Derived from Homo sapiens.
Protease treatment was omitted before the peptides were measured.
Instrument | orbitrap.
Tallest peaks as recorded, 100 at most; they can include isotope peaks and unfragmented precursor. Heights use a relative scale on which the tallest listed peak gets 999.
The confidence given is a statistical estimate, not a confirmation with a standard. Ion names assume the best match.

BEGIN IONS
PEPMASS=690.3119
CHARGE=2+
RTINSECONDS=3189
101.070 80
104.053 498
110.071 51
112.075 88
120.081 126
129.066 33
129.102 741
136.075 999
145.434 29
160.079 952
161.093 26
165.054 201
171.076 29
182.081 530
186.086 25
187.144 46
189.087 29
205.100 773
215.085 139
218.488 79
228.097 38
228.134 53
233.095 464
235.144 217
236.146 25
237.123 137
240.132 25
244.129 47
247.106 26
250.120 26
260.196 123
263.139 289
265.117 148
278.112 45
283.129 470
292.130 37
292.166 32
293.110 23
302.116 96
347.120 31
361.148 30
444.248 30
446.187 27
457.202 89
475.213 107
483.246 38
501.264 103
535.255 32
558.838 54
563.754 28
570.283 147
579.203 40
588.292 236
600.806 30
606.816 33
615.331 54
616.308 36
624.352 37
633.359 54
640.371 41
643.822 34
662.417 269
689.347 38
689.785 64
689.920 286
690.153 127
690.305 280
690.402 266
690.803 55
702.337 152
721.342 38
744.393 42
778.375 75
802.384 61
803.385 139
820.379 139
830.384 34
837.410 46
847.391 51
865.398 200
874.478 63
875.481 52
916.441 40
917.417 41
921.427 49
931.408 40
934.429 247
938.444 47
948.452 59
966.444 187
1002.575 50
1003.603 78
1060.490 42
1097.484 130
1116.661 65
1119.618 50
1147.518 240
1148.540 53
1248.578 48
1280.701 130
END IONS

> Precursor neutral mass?
From (m/z − 1.00728) × 2 we get 1378.609 Da.

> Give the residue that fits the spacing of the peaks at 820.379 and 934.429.
The distance between the peaks is 114.050, which fits the residue mass of asparagine (N), 114.043.

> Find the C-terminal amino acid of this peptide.
Tyrosine, symbol Y.

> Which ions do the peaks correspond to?
182.081 -> y1 | 283.129 -> y2 | 446.187 -> y3 | 916.441 -> y7 | 1060.490 -> y9 | 1147.518 -> y10 | 1248.578 -> y11 | 233.095 -> b2 | 579.203 -> b6 | 820.379 -> b8 | 934.429 -> b9 | 1097.484 -> b10 | 265.117 -> y2-H2O | 215.085 -> b2-H2O | 302.116 -> b3-H2O | 802.384 -> b8-H2O | 917.417 -> b9-NH3 | 205.100 -> a2 | 292.130 -> a3 | 690.305 -> prec^2 | 161.093 -> internal TS-CO | 171.076 -> internal TS-H2O | 189.087 -> internal TS | 228.134 -> internal IN | 244.129 -> internal DK | 250.120 -> internal NY-CO | 278.112 -> internal NY | 347.120 -> internal SGSD | 104.053 -> imm(M) | 136.075 -> imm(Y) | 690.803 -> prec^2 iso1

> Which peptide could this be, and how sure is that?
MTSGSDKINYTY - firm, 99%

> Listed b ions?
b2, b6, b8, b9 and b10.

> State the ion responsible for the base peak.
The m/z 136.075 peak is imm(Y), meaning the immonium ion of tyrosine.